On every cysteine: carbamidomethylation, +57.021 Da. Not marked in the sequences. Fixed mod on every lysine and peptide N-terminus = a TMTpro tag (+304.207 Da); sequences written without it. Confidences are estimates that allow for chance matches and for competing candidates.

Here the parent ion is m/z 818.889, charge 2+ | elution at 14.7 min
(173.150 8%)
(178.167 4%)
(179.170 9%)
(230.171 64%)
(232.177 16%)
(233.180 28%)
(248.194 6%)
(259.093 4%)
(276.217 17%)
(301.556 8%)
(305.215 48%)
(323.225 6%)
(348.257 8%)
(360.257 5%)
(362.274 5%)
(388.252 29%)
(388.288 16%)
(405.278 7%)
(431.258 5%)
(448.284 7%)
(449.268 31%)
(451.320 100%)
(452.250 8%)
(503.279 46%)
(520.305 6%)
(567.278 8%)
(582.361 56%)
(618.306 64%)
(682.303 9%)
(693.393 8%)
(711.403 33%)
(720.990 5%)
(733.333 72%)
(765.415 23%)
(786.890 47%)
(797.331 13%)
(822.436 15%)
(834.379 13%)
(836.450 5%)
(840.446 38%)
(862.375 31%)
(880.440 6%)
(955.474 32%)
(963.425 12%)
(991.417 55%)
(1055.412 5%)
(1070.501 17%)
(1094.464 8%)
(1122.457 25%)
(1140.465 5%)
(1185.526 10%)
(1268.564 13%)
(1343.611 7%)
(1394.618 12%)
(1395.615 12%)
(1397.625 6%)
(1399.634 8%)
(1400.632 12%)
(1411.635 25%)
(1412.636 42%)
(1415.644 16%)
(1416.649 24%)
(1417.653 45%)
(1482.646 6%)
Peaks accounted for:
305.22 intact tag
451.32 y1
452.25 b1
503.28 b2-CH4SO
567.28 b2
582.36 y2
618.31 b3-CH4SO
682.30 b3
693.39 y3-H2O
711.40 y3
733.33 b4-CH4SO
786.89 prec-CH4SO++
797.33 b4
822.44 y4-H2O
840.45 y4
862.38 b5-CH4SO
955.47 y5
991.42 b6-CH4SO
1055.41 b6
1070.50 y6
1122.46 b7-CH4SO
1185.53 y7
Candidate sequences: {"M[Oxidation]DDDEEMK": "secure, 99%"}
Modified residues: oxidation on M1; Chemical formula: C54[13C]14H111N11[15N]4O26S2; Calculated mass: 1635.7617 Da; Backbone bonds with an ion: 7 of 7; Residues whose order the peaks leave open: none

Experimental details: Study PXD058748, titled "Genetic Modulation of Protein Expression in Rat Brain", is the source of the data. The sample is from Rattus norvegicus. Protease: trypsin. Instrument: Orbitrap Fusion (fragmentation by HCD).